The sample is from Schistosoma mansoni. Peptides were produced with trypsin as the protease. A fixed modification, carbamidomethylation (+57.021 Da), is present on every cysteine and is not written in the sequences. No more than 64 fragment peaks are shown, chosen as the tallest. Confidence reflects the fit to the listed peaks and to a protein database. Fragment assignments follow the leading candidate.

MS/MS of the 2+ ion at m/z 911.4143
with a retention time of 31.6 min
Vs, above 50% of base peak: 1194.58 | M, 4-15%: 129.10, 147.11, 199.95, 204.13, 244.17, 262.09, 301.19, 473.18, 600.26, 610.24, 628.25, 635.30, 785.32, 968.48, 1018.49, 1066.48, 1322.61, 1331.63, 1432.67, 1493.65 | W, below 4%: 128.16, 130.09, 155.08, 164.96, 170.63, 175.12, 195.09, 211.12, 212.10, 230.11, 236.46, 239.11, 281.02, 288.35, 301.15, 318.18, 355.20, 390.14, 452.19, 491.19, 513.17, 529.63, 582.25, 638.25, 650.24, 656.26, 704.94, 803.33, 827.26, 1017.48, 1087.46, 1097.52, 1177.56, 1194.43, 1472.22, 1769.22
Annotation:
y1 +K: 147.11
y2 +P: 244.17
y3 +G: 301.19
y10: 1097.52
y11 +P: 1194.58
y12 +H: 1331.63
y13 +T: 1432.67
b2 +TC: 262.09
b3 +Q: 390.14
b4 +T: 491.19
b5 +H: 628.25
y1-H2O: 129.10
y1-NH3: 130.09
y11-NH3: 1177.56
b4-H2O: 473.18
b5-H2O: 610.24
a5: 600.26
int. GP: 155.08
int. TH-CO: 211.12
int. QT-H2O: 212.10
int. QT: 230.11
int. TH: 239.11
Call: TCQTHPEYNGPTLGPK with a sodium ion in place of a proton (+21.982 Da); the site is not settled
Reliability: high, 90%
Observed mass: 1820.814 Da